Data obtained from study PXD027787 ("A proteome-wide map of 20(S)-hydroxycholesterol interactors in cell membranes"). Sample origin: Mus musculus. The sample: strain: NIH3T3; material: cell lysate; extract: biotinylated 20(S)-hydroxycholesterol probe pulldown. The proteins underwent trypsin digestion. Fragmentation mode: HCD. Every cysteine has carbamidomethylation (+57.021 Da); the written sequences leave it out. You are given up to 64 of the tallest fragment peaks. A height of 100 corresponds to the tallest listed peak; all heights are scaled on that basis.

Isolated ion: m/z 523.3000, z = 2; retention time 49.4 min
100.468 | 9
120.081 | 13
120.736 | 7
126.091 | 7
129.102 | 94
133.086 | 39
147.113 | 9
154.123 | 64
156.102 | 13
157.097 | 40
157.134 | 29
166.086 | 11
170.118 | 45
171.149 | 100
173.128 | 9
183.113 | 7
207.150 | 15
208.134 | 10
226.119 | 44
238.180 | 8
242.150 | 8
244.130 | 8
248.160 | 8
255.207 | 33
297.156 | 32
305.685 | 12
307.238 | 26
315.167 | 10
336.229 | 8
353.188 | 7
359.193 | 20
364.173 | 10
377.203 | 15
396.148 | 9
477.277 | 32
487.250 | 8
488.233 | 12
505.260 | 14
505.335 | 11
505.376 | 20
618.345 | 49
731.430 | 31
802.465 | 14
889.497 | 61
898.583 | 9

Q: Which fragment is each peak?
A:
147.113 → y1
248.160 → y2
377.203 → y3
505.260 → y4
618.345 → y5
731.430 → y6
802.465 → y7
889.497 → y8
157.097 → b1
244.130 → b2
315.167 → b3
359.193 → y3-18
487.250 → y4-18
488.233 → y4-17
226.119 → b2-18
297.156 → b3-18
129.102 → a1
242.150 → int. LQ

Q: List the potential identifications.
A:
1) (+43.01)-LSALLQETK | strong

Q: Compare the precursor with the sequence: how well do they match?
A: The calculated m/z equals 523.2980; accordingly, the error equals +3.7 ppm.

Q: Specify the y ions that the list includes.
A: y1, y2, y3, y4, y5, y6, y7 and y8.

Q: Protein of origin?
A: General vesicular transport factor p115 (Uso1, Q9Z1Z0), residues 850 to 858.